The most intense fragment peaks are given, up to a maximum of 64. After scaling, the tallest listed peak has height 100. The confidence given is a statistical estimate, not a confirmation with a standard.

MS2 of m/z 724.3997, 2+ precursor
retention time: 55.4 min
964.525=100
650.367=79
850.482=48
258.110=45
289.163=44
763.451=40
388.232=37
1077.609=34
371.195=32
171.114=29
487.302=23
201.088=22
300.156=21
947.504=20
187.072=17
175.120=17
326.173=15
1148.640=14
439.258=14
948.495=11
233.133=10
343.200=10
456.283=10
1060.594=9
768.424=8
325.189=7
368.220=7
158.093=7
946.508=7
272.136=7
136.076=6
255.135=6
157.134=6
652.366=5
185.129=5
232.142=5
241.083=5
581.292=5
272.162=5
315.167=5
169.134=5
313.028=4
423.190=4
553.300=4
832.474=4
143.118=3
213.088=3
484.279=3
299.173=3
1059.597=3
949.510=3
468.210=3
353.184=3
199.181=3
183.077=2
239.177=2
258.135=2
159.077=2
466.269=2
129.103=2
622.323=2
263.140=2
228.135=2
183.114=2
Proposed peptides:
1. LGEALNSIYVVGGR	confident, 99%
PTMs: none
Share of listed intensity explained: 84%
Cleavages seen: 12 of 13
Species: Homo sapiens
Residues the ladder does not order: L1-G2
Ion assignments: y1 at 175.120 | y2 at 232.142 | y3 at 289.163 | y4 at 388.232 | y5 at 487.302 | y6 at 650.367 | y7 at 763.451 | y8 at 850.482 | y9 at 964.525 | y10 at 1077.609 | y11 at 1148.640 | b2 at 171.114 | b3 at 300.156 | b4 at 371.195 | b5 at 484.279 | y1-NH3 at 158.093 | y3-NH3 at 272.136 | y8-H2O at 832.474 | y9-H2O at 946.508 | y9-NH3 at 947.504 | y10-H2O at 1059.597 | b4-H2O at 353.184 | b5-H2O at 466.269 | b6-NH3 at 581.292 | a2 at 143.118 | a3 at 272.162 | a4 at 343.200 | a5 at 456.283 | int. AL-CO at 157.134 | int. GE-CO at 159.077 | int. EA-H2O at 183.077 | int. AL at 185.129 | int. GE at 187.072 | int. EA at 201.088 | int. LN at 228.135 | int. GEA at 258.110 | int. YV at 263.140 | int. ALN at 299.173 | int. LNS at 315.167 | Y immonium at 136.076

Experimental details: This sample is of Homo sapiens origin. For these spectra the fragmentation method was HCD.